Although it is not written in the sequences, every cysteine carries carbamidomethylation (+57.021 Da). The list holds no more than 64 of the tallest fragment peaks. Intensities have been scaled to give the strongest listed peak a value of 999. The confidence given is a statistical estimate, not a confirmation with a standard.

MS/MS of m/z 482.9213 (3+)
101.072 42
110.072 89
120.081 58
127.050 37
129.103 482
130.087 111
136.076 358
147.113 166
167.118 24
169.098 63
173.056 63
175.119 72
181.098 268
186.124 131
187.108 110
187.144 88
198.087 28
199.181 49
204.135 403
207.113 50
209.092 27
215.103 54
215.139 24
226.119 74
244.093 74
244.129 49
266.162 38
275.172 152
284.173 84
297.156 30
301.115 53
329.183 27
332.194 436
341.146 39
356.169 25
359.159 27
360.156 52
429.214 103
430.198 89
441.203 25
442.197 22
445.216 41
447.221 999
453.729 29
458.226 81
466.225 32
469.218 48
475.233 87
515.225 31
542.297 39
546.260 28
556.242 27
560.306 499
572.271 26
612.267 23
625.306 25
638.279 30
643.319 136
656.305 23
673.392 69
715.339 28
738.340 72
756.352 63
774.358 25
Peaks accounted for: 147.113 -> y1 +K, 204.135 -> y2 +G, 275.172 -> y3 +A, 332.194 -> y4 +G, 447.221 -> y5 +D, 560.306 -> y6 +I, 673.392 -> y7 +I, 215.103 -> b2 +VD, 458.226 -> b4 +KD, 572.271 -> b5 +N, 774.358 -> b7 +TT, 129.103 -> y1-H2O, 130.087 -> y1-NH3, 186.124 -> y2-H2O, 429.214 -> y5-H2O, 430.198 -> y5-NH3, 542.297 -> y6-H2O, 441.203 -> b4-NH3, 756.352 -> b7-H2O, 187.108 -> a2, 173.056 -> int DG, 187.144 -> int TI-CO, 215.139 -> int TI, 244.093 -> int DGA, 244.129 -> int DK, 301.115 -> int DGAG, 359.159 -> int DKD
Interpretation: VDKDNTTIIDGAGK - secure
Formula: C60H103N17O24 | Mass error: +4.1 ppm | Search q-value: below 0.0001 | Precursor neutral mass: 1445.742 Da

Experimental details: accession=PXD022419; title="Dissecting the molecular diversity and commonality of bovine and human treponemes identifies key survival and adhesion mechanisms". Sample conditions: material: cell pellet. The peptides come from proteins digested with trypsin. Measured on Q Exactive.